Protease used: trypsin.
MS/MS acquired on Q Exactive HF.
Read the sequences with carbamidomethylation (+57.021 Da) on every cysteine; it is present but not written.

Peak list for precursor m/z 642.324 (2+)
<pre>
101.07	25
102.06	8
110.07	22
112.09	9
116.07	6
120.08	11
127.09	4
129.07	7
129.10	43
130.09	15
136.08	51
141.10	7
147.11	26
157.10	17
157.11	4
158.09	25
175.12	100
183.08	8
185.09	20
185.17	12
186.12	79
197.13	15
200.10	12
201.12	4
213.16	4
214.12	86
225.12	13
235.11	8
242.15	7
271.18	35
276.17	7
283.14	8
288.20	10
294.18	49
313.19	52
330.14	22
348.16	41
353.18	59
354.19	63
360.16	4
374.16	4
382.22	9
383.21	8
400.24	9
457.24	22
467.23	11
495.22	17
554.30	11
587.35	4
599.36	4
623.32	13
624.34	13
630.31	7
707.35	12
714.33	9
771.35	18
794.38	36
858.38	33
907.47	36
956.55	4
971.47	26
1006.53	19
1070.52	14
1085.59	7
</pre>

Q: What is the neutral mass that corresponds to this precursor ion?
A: Take the m/z, subtract 1.00728, multiply what remains by 2, and you get 1282.633 Da.

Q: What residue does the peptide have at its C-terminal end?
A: R, that is, arginine.

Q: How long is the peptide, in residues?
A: The peptide is 12 residues long.

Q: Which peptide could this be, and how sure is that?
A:
  NVVLSGGSTM(ox)FR, almost certain, 99%

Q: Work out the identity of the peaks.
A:
175.12 → y1+ +R
771.35 → y7+
858.38 → y8+ +S
971.47 → y9+ +L
214.12 → b2+ +NV
313.19 → b3+ +V
157.11 → y1-H2O+
158.09 → y1-NH3+
707.35 → y7-CH4SO+
794.38 → y8-CH4SO+
907.47 → y9-CH4SO+
1006.53 → y10-CH4SO+
186.12 → a2+
112.09 → imm R-NH3
120.08 → imm F